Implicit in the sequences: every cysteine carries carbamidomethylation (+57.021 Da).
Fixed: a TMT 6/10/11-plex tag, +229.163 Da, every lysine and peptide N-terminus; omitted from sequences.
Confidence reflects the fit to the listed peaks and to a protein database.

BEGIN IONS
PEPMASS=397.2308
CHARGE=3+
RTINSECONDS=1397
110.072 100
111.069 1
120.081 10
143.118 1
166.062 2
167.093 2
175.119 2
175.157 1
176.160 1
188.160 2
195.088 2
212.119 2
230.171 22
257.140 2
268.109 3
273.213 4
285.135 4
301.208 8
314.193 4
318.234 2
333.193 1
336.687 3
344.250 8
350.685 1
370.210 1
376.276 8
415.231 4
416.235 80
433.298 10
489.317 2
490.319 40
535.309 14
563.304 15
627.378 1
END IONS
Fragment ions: 376.276 y1 | 433.298 y2 | 490.319 y3 | 627.378 y4 | 314.193 y4++ | 301.208 b1 | 416.235 b2 | 563.304 b3 | 350.685 b4++ | 273.213 a1 | 535.309 a3 | 167.093 int(HG-CO) | 195.088 int(HG) | 257.140 int(FH-CO) | 285.135 int(FH) | 110.072 Imm-H | 120.081 Imm-F | 230.171 cleaved tag
Plausible peptides:
  ADFHGGK | 99%
Modifications: only the fixed ones
Chemical formula: C48[13C]8H86N12[15N]2O14
Calculated mass: 1188.6657 Da
Intensity explained: 90%
Protein match: Alpha-2-antiplasmin (Serpinf2, Q61247)
Organism: Mus musculus
Precursor neutral mass: 1188.671 Da
Order not shown by the fragments: none

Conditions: Organism: Mus musculus. Protein cleavage by trypsin. Data acquired on Q Exactive HF.